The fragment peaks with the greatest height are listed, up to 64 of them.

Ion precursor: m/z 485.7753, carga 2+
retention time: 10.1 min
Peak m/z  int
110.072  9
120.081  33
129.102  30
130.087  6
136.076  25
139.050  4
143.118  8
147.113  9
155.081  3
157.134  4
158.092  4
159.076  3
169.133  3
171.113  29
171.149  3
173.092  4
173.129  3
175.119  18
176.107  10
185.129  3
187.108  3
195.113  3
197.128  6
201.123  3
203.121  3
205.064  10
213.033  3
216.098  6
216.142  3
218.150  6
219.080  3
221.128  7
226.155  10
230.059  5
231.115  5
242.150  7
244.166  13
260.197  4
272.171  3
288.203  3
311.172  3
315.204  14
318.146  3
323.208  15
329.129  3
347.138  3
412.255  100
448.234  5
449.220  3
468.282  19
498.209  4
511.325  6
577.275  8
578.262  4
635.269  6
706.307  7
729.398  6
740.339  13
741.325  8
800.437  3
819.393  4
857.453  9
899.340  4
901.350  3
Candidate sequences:
1. LGASMVPPKA (99%)
Modifications: none
Elemental formula: C43H75N11O12S
Monoisotopic mass: 969.5317 Da
Share of listed intensity explained: 39%
Bonds covered: 7 of 9
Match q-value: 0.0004
Source protein: glutathione transferase (LOC100841218, I1HFD6)
Position in protein: 210-219
Species: Brachypodium distachyon
Observed mass: 969.536 Da
Order not fixed by the main ion series: S4-M5, K9-A10
Peak identities:
a2 143.118
b2 171.113
y2-NH3 201.123
GAS internal 216.098
y2 218.150
b3 242.150
b4-H2O 311.172
y3 315.204
SMV internal 318.146
PPK internal 323.208
GASM internal 347.138
y4 412.255
y5 511.325
y7 729.398
y8 800.437
y9 857.453

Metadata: The material is from Brachypodium distachyon. Co-IP eluates run briefly on 12.5% SDS-PAGE, excised as single band, reduced, alkylated, in-gel trypsin digested; nanoLC on C18 PepMap 25 cm, 30 min gradient; Q Exactive HF-X top-15 DDA with HCD. Cleaved with trypsin. Fragmentation method: HCD.